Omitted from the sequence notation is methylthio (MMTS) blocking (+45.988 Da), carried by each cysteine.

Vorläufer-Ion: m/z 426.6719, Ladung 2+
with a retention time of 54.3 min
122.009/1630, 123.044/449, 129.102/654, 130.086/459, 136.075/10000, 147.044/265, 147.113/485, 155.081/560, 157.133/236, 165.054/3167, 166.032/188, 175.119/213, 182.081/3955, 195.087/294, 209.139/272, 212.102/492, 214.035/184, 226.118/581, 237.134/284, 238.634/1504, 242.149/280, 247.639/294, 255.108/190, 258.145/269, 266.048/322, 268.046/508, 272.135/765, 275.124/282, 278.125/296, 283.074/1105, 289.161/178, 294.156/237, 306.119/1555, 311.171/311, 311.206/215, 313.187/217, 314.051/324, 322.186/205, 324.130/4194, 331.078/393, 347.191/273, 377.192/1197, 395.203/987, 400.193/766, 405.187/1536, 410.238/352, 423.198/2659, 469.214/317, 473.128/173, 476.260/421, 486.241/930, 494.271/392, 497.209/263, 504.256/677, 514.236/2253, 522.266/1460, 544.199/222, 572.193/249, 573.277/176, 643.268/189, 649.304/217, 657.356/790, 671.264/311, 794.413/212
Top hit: EGHVVCY
P(correct): 85%
Alternatives: something else (15%)
Chemical formula: C36H53N9O11S2 | Calculated mass: 851.3306 Da | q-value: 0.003 | Organism: Marchantia polymorpha | Neutral mass: 851.329 Da
Explained peaks: [(136.075, "immonium Y"), (182.081, "y1"), (195.087, "internal GH"), (209.139, "internal HV-CO"), (212.102, "b4^2"), (237.134, "internal HV"), (294.156, "internal GHV"), (306.119, "b3-H2O"), (324.130, "b3"), (331.078, "y2"), (395.203, "a4"), (405.187, "b4-H2O"), (423.198, "b4"), (494.271, "a5"), (504.256, "b5-H2O"), (522.266, "b5"), (643.268, "a6"), (671.264, "b6")]

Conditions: Origin (species): Marchantia polymorpha. The proteins underwent trypsin digestion. Setup: Orbitrap Exploris 480, HCD.